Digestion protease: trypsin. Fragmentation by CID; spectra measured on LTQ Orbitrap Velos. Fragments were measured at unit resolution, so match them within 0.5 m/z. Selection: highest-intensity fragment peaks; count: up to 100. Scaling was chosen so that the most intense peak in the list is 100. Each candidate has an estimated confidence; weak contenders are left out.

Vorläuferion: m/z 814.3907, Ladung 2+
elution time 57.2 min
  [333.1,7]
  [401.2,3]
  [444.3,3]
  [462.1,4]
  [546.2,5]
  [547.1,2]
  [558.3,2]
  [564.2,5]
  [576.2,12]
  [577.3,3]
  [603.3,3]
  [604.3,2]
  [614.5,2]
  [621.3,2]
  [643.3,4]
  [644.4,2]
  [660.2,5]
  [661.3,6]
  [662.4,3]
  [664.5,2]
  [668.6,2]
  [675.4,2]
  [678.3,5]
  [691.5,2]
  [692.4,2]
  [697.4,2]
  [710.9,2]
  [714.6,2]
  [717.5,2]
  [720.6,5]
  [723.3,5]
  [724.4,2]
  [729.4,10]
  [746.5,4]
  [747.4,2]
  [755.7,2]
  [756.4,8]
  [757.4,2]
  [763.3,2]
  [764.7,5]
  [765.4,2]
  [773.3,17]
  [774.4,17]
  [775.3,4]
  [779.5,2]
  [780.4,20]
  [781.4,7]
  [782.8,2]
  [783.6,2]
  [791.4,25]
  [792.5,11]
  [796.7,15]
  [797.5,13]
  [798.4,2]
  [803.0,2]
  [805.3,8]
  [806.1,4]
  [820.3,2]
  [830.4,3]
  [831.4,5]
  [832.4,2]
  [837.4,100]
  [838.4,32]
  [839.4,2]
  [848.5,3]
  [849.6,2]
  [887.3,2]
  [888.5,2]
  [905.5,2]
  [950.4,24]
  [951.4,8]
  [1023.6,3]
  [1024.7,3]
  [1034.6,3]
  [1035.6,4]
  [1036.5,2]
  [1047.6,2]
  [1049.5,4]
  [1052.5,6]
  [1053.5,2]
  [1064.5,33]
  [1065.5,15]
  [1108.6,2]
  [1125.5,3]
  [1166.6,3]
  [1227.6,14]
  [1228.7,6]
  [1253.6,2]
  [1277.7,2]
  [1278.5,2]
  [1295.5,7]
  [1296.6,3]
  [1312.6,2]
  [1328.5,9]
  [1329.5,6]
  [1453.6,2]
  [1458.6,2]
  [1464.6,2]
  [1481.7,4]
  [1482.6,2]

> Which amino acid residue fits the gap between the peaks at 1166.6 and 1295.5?
For a gap of 128.9, the match is glutamate (E), with residue mass 129.0.

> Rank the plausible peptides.
VAETYNIGGFNEWK [99%]

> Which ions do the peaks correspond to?
333.1: y2
401.2: b4
444.3: y3-H2O
462.1: y3
546.2: b5-H2O
547.1: b5-H2O isotope
564.2: b5
576.2: y4
577.3: y4 isotope
660.2: b6-H2O
661.3: b6-NH3
662.4: b6-NH3 isotope
678.3: b6
723.3: y5
724.4: y5 isotope
729.4: y12^2+
773.3: b7-H2O
780.4: y6
781.4: y6 isotope
791.4: b7
792.5: b7 isotope
830.4: b8-H2O
831.4: b8-NH3
832.4: b8-NH3 isotope
837.4: y7
838.4: y7 isotope
848.5: b8
849.6: b8 isotope
905.5: b9
950.4: y8
951.4: y8 isotope
1034.6: b10-H2O
1052.5: b10
1053.5: b10 isotope
1064.5: y9
1065.5: y9 isotope
1166.6: b11
1227.6: y10
1228.7: y10 isotope
1278.5: b12-NH3
1295.5: b12
1296.6: b12 isotope
1328.5: y11
1329.5: y11 isotope
1464.6: b13-NH3
1481.7: b13
1482.6: b13 isotope

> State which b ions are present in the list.
b4, b5, b6, b7, b8, b9, b10, b11, b12 and b13.